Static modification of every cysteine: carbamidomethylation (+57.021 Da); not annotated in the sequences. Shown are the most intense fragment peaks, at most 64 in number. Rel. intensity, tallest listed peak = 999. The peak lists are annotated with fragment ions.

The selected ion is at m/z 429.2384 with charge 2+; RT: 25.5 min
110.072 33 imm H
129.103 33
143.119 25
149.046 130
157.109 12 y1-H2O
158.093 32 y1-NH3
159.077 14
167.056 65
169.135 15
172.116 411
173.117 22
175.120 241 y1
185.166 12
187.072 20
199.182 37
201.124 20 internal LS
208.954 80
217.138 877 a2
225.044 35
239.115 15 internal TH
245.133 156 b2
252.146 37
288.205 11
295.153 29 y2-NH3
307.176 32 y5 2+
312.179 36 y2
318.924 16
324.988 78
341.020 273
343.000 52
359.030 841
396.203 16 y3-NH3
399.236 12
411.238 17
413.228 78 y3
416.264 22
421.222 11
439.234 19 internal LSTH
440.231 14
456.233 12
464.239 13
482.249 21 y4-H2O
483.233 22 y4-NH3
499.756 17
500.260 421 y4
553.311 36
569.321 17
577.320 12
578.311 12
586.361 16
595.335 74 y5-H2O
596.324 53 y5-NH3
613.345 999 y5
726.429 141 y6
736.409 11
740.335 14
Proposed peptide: MILSTHR (almost certain, 99%)
Modifications: none
Molecular formula: C36H64N12O10S
Calculated monoisotopic mass: 856.4589 Da
Precursor mass error: +3.9 ppm
Cleavages seen: 6 of 6
Protein's organism: Homo sapiens
Measured neutral mass: 856.462 Da

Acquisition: Taxonomy: Homo sapiens. The proteins were cleaved with trypsin. Method used for fragmentation: HCD.